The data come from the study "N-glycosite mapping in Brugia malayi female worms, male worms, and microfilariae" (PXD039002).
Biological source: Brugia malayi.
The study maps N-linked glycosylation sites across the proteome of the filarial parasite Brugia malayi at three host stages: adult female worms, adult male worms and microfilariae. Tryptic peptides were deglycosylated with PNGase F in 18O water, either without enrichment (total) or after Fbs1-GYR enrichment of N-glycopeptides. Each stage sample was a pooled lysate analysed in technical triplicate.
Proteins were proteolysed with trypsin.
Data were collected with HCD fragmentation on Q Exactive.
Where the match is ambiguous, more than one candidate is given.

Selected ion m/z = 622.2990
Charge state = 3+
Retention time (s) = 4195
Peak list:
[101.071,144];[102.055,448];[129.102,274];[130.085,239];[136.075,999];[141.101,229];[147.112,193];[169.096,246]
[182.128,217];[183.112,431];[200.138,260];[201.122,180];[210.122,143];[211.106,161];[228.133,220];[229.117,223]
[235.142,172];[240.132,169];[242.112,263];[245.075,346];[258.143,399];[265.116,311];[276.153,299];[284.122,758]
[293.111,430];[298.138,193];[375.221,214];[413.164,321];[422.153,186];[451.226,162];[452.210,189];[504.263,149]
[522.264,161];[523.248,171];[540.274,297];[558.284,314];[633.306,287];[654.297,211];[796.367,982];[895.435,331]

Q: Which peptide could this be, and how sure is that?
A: QVSATAPADEVYEEVEK
Confidence: firm
Competing matches: n/a

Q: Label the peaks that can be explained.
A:
101.07 → a1
102.06 → imm(E)
129.10 → y1-H2O
130.09 → y1-NH3
136.08 → imm(Y)
141.10 → internal-AP-CO
147.11 → y1
169.10 → internal-AP
200.14 → a2
201.12 → internal-EV-CO
210.12 → b2-H2O
211.11 → b2-NH3
228.13 → b2
229.12 → internal-EV
240.13 → internal-APA
245.08 → internal-DE
258.14 → y2-H2O
265.12 → internal-YE-CO
276.15 → y2
284.12 → internal-PAD
293.11 → internal-YE
298.14 → b3-NH3
375.22 → y3
413.16 → internal-PADE
422.15 → internal-YEE
504.26 → y4
540.27 → b6-H2O
558.28 → b6
633.31 → y5
654.30 → y11++
796.37 → y6
895.44 → y7

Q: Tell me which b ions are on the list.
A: b2 and b6.

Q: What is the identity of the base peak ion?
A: m/z 136.075 is imm(Y): the immonium ion of tyrosine.